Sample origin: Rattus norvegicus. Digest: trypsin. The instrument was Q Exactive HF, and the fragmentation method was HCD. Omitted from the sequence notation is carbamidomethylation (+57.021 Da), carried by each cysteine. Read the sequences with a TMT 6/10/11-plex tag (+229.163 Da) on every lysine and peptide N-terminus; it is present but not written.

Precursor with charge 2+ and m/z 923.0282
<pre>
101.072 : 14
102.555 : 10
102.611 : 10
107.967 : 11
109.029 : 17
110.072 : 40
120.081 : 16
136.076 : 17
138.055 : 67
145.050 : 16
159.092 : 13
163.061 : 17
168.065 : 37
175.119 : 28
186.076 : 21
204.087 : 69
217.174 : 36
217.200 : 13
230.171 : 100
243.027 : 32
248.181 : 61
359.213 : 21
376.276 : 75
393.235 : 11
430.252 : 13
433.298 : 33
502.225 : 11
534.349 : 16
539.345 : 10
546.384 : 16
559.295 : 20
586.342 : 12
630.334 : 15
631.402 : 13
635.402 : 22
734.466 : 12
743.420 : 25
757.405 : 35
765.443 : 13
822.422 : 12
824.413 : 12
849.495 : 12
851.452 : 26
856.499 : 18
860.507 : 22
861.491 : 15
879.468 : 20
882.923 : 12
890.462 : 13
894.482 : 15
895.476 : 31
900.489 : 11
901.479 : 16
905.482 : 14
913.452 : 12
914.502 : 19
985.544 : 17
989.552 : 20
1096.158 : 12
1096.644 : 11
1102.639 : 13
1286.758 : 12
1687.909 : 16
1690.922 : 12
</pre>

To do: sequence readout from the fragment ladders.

Precursor m/z 923.0282, charge 2+, neutral mass 1844.042 Da.

The y series goes from the C-terminus, and its starting value is water plus a proton (19.018):
y1 376.276: +357.258 = K(+229.16)
y2 433.298: +57.022 = G
y3 546.384: +113.086 = L/I
y ion 860.507: +314.123 = perhaps Q + W (order unknown)
y ion 989.552: +129.045 = E
y ion 1102.639: +113.087 = L/I
y ion 1286.758: +184.119 = perhaps A + L/I (order unknown)
MH+ - last y ion: 558.29 = an unresolved gap

b ladder, read from the N-terminal end, beginning with a proton (1.007):
b1 359.213: +358.206 = E with the terminal +229.16
b2 430.252: +71.039 = A
b3 559.295: +129.043 = E
b4 630.334: +71.039 = A
b5 743.420: +113.086 = L/I
b6 856.499: +113.079 = L/I
b7 985.544: +129.045 = E

From these steps alone: EAEALLE[314.123]LGK. L stands for leucine or isoleucine, which have the same mass.

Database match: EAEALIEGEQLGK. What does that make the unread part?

314.123 = GEQ (calculated 314.123)
The peptide's calculated mass is 1844.030 Da.

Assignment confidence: high
Fragment ions:
376.28	y1 +K
433.30	y2 +G
546.38	y3 +L
860.51	y6 +GEQ
989.55	y7 +E
1102.64	y8 +I
1286.76	y10 +AL
359.21	b1 +E
430.25	b2 +A
559.30	b3 +E
630.33	b4 +A
743.42	b5 +L
856.50	b6 +I
985.54	b7 +E
914.50	p-NH3++
101.07	imm(Q)
230.17	intact tag